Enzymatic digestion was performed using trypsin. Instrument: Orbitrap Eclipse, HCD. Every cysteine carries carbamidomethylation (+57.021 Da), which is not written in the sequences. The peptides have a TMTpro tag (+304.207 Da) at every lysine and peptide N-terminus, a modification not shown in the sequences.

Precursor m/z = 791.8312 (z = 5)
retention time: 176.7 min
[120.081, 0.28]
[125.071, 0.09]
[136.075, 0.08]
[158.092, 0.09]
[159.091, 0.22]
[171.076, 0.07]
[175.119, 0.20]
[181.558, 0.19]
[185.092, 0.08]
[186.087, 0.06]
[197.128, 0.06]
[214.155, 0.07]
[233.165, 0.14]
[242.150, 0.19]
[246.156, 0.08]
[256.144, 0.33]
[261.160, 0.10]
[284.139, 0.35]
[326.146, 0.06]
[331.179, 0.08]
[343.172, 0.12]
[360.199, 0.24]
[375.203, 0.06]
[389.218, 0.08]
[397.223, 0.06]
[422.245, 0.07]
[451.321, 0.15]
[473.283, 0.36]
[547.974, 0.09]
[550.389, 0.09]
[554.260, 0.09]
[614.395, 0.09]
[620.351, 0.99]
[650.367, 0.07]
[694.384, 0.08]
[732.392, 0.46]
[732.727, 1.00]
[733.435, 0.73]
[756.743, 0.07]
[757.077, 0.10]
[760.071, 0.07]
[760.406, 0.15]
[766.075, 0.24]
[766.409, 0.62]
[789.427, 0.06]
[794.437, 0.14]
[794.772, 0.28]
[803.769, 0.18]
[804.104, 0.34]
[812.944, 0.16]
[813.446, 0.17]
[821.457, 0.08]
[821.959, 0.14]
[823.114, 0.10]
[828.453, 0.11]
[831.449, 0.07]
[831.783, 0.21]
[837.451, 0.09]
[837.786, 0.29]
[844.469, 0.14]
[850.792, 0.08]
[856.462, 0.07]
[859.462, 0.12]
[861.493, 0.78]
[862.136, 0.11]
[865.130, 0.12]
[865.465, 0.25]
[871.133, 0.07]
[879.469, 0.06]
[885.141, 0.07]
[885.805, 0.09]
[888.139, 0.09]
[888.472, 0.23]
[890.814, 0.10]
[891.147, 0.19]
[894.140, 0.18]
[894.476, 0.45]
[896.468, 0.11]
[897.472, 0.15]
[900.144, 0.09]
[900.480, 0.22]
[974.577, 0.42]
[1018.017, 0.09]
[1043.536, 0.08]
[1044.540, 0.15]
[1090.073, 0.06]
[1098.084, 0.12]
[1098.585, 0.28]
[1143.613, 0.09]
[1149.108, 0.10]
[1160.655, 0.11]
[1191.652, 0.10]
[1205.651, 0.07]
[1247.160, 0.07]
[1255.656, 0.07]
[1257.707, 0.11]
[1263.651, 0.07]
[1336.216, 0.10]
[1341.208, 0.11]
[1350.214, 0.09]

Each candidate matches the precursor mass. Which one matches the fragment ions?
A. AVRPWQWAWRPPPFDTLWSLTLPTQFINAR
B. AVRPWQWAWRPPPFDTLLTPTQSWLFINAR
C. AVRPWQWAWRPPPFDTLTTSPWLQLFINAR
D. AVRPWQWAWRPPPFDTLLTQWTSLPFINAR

Answer: C
How many b and y ions match? 13 for A, 13 for B, 20 for C and 12 for D.

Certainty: 99%
Fragment matches:
  120.08 F immonium
  158.09 y(1)-NH3
  159.09 W immonium
  175.12 y(1)
  185.09 internal SP
  186.09 internal NA
  214.16 internal LQ-CO
  233.17 internal LF-CO
  242.15 internal LQ
  246.16 y(2)
  256.14 internal PW-CO
  261.16 internal LF
  284.14 internal PW
  343.17 y(3)-NH3
  360.20 y(3)
  375.20 internal FIN
  389.22 internal QLF
  397.22 internal PWL
  473.28 y(4)
  547.97 b(10)³⁺
  554.26 internal PPPFD
  614.40 b(3)-NH3
  620.35 y(5)
  650.37 b(8)²⁺
  732.39 b(15)³⁺
  732.73 b(15)³⁺ M+1
  733.44 y(6)
  766.08 b(16)³⁺
  766.41 b(16)³⁺ M+1
  803.77 b(17)³⁺
  804.10 b(17)³⁺ M+1
  812.94 b(10)-NH3²⁺
  813.45 b(10)-NH3²⁺ M+1
  821.46 b(10)²⁺
  821.96 b(10)²⁺ M+1
  837.45 b(18)³⁺
  844.47 y(7)-NH3
  861.49 y(7)
  871.13 b(19)³⁺
  900.14 b(20)³⁺
  900.48 b(20)³⁺ M+1
  974.58 y(8)
  1098.08 b(15)²⁺
  1098.59 b(15)²⁺ M+1
  1149.11 y(20)-NH3²⁺
  1160.66 y(9)
  1247.16 b(18)-NH3²⁺
  1257.71 y(10)
  1341.21 b(20)-NH3²⁺